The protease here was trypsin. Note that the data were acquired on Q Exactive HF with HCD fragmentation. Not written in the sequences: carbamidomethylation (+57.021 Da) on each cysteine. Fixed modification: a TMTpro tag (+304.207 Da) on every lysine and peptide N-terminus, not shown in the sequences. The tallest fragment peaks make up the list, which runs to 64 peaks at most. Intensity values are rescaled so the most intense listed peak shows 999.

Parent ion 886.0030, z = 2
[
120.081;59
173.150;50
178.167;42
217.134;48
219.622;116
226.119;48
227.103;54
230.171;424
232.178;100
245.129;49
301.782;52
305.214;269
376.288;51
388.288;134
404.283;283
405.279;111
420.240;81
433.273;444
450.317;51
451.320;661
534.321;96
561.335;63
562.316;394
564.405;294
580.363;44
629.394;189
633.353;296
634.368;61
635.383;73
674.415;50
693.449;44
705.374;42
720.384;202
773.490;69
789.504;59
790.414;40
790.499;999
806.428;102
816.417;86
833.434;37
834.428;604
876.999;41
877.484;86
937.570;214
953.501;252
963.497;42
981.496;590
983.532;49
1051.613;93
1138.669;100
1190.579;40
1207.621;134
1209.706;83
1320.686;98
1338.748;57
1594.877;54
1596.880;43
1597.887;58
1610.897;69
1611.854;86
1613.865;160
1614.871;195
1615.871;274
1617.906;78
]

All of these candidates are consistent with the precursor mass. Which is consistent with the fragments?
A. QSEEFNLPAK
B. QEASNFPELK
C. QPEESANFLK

Candidate B. Matched b and y fragment ions: 4 for A, 13 for B and 5 for C.

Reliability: confident, 99%
Peak identities:
790.499: y4
451.320: y1
834.428: b5
981.496: b6
433.273: b1
562.316: b2
633.353: b3
564.405: y2
305.214: intact tag
953.501: a6
937.570: y5
720.384: b4
405.279: a1
806.428: a5
1320.686: b9
534.321: a2
1051.613: y6
877.484: precursor-NH3(2+)
816.417: b5-H2O
120.081: imm. F
227.103: internal-PE
245.129: internal-FP
217.134: internal-FP-CO
693.449: y3
876.999: precursor-H2O(2+)